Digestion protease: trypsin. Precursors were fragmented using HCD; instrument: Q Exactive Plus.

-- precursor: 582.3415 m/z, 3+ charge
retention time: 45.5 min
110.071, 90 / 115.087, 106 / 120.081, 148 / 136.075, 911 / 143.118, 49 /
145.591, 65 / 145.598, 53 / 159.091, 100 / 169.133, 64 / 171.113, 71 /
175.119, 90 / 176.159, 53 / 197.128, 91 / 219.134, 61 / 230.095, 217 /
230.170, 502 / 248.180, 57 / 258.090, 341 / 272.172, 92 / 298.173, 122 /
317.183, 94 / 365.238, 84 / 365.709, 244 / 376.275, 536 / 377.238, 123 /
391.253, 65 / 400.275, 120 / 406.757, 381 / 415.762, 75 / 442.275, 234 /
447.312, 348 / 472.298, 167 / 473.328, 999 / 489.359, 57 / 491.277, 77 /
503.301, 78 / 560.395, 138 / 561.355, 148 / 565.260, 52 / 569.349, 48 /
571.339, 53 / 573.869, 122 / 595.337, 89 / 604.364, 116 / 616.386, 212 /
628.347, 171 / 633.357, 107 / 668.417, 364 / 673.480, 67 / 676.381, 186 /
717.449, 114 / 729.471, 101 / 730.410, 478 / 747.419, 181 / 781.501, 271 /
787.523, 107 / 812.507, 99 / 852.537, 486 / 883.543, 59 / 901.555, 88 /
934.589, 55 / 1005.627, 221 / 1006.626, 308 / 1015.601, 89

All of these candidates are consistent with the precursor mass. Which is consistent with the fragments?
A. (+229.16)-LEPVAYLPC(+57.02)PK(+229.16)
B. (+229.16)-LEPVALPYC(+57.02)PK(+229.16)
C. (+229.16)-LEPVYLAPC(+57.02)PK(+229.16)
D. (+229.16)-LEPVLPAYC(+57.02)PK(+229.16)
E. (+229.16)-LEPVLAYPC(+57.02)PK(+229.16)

The answer is E, (+229.16)-LEPVLAYPC(+57.02)PK(+229.16).

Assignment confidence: 99%
Ion assignments:
136.075	Y immonium
169.133	internal PV-CO
197.128	internal PV
230.095	internal PC(+57.02)-CO
230.170	whole tag
258.090	internal PC(+57.02)
317.183	y3^2
365.709	y4^2
376.275	y1
472.298	b2
473.328	y2
569.349	b3
633.357	y3
668.417	b4
730.410	y4
781.501	b5
852.537	b6
1015.601	b7